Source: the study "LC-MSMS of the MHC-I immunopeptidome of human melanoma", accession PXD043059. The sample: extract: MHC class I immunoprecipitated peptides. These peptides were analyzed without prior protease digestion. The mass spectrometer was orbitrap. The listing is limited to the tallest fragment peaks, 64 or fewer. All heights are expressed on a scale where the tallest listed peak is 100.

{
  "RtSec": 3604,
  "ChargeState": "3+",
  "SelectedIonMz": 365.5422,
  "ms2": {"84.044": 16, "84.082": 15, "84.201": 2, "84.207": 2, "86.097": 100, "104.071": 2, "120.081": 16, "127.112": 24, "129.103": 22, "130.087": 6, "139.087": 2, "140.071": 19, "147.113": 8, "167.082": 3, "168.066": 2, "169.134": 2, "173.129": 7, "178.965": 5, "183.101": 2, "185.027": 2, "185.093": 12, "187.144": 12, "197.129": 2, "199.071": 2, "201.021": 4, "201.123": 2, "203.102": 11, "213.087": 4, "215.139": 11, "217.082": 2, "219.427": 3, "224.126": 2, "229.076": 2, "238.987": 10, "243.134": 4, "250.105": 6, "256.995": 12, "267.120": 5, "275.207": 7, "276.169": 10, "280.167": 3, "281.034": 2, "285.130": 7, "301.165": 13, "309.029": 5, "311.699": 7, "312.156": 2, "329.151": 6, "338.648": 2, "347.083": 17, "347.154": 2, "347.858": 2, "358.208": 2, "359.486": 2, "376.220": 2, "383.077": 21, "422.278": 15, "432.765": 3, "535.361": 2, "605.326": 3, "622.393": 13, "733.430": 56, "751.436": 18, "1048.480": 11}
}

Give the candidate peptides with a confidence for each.
ETIESLFKK
Assignment confidence: high, 99%
Other possibilities: none close

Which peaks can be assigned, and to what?
147.113 (y(1)) | 275.207 (y(2)) | 422.278 (y(3)) | 535.361 (y(4)) | 622.393 (y(5)) | 311.699 (y(5) 2+) | 751.436 (y(6)) | 376.220 (y(6) 2+) | 432.765 (y(7) 2+) | 129.103 (y(1)-H2O) | 130.087 (y(1)-NH3) | 733.430 (y(6)-H2O) | 213.087 (b(2)-H2O) | 203.102 (a(2)) | 173.129 (internal SL-CO) | 187.144 (internal TI-CO) | 197.129 (internal TI-H2O) | 199.071 (internal ES-H2O) | 201.123 (internal SL) | 215.139 (internal TI) | 217.082 (internal ES) | 243.134 (internal IE) | 276.169 (internal FK) | 84.044 (immonium E-H2O) | 84.082 (immonium K-NH3) | 86.097 (immonium L/I) | 120.081 (immonium F)

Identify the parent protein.
Kinetochore-associated protein 1 (KNTC1, P50748), residues 1900 to 1908.

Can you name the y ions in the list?
y1, y2, y3, y4, y5, y6 and y7.

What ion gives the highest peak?
The signal at m/z 86.097 is annotated immonium L/I: the immonium ion of leucine or isoleucine.